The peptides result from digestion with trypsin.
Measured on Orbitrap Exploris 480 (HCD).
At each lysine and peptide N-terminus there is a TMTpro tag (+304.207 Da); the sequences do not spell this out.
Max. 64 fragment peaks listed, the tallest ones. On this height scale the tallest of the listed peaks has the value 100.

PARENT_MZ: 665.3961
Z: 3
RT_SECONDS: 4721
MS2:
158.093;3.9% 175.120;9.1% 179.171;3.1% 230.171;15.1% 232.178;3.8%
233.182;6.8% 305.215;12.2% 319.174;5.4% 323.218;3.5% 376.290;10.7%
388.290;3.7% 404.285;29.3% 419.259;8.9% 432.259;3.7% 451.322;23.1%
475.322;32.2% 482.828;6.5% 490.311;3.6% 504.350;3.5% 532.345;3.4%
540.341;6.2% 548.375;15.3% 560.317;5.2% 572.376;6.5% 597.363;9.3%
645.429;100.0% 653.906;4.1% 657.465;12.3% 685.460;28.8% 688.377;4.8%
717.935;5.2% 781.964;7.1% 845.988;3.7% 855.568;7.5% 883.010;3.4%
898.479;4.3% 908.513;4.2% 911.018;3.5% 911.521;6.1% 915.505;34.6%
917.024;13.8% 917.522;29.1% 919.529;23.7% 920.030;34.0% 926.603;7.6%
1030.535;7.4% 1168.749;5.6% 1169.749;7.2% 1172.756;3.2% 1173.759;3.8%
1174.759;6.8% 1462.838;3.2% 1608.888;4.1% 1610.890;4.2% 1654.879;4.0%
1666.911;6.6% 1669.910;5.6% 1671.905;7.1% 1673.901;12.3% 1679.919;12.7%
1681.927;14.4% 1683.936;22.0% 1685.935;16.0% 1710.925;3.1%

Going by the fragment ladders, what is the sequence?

Taking the precursor at m/z 665.3961 with its charge of 3+, we get a neutral mass of 1993.166 Da.

Series: y; read from: C-terminus; start: water plus a proton (19.018):
y1 175.120: +156.102 = R
y3 319.174: +144.054 = maybe G + S; order not shown
y4 432.259: +113.085 = L/I
y5 560.317: +128.058 = Q
y6 688.377: +128.060 = Q
y8 915.505: +227.128 = maybe A + R, or L/I + N, or Q + V; order not shown
y9 1030.535: +115.030 = D
y10 1462.838: +432.303 = K(+304.21)
Going from the last y ion to the whole peptide (MH+): 531.34 = maybe A + R, or L/I + N, or Q + V, after taking off the terminal +304.21; order not shown

Stepping through the b ions from the N-terminus, beginning from a proton (1.007):
b1 419.259: +418.252 = N with the terminal +304.21
b2 532.345: +113.086 = L/I

Reading, N- to C-terminus: NLKD<gap 227.128>QQL<gap 144.054>R (unresolved stretches are given as masses). L = Leu or Ile.

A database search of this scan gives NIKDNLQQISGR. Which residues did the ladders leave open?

NL accounts for the 227.128 gap (calc. 227.127).
SG accounts for the 144.054 gap (calc. 144.053).
Peptide mass: 1993.157 Da (calculated).

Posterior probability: 0.99
Fragment annotation: {"175.120": "y1", "319.174": "y3", "432.259": "y4", "560.317": "y5", "688.377": "y6", "915.505": "y8", "1030.535": "y9", "1462.838": "y10", "419.259": "b1", "532.345": "b2", "482.828": "b3++", "540.341": "b4++", "597.363": "b5++", "653.906": "b6++", "717.935": "b7++", "781.964": "b8++", "158.093": "y1-NH3", "898.479": "y8-NH3", "504.350": "a2", "305.215": "intact tag"}